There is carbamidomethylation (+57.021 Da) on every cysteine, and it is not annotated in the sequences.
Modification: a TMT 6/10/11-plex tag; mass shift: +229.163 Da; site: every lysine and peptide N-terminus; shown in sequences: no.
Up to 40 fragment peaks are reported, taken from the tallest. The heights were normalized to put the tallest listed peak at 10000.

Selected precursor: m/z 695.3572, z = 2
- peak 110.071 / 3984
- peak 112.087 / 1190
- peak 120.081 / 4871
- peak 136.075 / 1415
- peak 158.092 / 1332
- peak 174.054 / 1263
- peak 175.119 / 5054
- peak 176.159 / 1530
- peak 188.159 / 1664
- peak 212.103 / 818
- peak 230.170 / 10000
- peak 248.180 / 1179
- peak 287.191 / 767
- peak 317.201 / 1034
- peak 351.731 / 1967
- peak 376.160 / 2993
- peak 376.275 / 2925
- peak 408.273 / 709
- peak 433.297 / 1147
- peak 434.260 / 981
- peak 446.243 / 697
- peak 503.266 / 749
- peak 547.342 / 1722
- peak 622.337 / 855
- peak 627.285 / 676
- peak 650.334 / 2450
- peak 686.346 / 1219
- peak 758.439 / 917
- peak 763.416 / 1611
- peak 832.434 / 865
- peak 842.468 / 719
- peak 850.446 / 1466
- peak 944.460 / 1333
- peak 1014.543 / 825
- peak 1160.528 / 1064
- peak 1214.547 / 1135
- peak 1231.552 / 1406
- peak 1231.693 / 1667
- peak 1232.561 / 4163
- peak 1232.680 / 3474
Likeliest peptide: SEGFLSFW(diox)R, 90%
PTMs: dioxidation on W8
Chemical formula: C62[13C]4H93N14[15N]O18
Theoretical neutral mass: 1388.6928 Da
Error: +5.1 ppm
Intensity explained: 51%
Bonds covered: 7 of 8
Source protein: ADP/ATP translocase (NEMVEDRAFT_v1g239511, A7RN38)
Order taken from the database: F7-W8
Fragment ions:
- peak 110.071 / 3984 unknown
- peak 112.087 / 1190 immonium R-NH3
- peak 120.081 / 4871 immonium F
- peak 136.075 / 1415 unknown
- peak 158.092 / 1332 y1-NH3
- peak 174.054 / 1263 unknown
- peak 175.119 / 5054 y1
- peak 176.159 / 1530 unknown
- peak 188.159 / 1664 unknown
- peak 212.103 / 818 unknown
- peak 230.170 / 10000 tag ion
- peak 248.180 / 1179 unknown
- peak 287.191 / 767 unknown
- peak 317.201 / 1034 b1
- peak 351.731 / 1967 unknown
- peak 376.160 / 2993 y2-NH3
- peak 376.275 / 2925 unknown
- peak 408.273 / 709 unknown
- peak 433.297 / 1147 unknown
- peak 434.260 / 981 unknown
- peak 446.243 / 697 b2
- peak 503.266 / 749 b3
- peak 547.342 / 1722 unknown
- peak 622.337 / 855 a4
- peak 627.285 / 676 y4
- peak 650.334 / 2450 b4
- peak 686.346 / 1219 prec-H2O++
- peak 758.439 / 917 unknown
- peak 763.416 / 1611 b5
- peak 832.434 / 865 b6-H2O
- peak 842.468 / 719 unknown
- peak 850.446 / 1466 b6
- peak 944.460 / 1333 y7
- peak 1014.543 / 825 unknown
- peak 1160.528 / 1064 unknown
- peak 1214.547 / 1135 unknown
- peak 1231.552 / 1406 unknown
- peak 1231.693 / 1667 unknown
- peak 1232.561 / 4163 unknown
- peak 1232.680 / 3474 unknown

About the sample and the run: Source organism: Nematostella vectensis. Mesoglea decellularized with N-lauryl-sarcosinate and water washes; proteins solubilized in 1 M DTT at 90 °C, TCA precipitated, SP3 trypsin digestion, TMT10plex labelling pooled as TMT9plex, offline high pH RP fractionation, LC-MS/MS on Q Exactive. Conditions of this sample: material: decellularized mesoglea (extracellular matrix). The proteins were cleaved with trypsin. The instrument used was Q Exactive.